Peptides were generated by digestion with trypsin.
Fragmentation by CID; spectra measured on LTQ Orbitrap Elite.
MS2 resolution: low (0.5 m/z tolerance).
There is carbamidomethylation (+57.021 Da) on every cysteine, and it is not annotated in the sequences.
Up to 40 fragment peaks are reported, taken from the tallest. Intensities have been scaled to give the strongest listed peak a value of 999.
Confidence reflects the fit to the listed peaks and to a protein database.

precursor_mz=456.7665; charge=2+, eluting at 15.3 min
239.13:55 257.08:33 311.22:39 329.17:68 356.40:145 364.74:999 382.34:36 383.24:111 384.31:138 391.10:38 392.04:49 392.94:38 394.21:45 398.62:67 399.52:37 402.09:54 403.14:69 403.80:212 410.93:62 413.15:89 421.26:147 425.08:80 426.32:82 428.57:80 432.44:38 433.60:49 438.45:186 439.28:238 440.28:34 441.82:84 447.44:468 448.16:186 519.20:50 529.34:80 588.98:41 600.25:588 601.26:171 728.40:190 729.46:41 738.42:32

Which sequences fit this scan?
ASPQQILR (strong)

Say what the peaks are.
329.17,y5^2+
383.24,y3-18
384.31,b4 or y3-17
421.26,y7^2+
447.44,precursor-18^2+
529.34,y4
738.42,b7

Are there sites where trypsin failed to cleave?
No missed cleavages.

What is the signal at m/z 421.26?
At m/z 421.26: y7^2+, corresponding to the last 7 residues (SPQQILR), charge 2+.

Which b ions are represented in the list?
b7.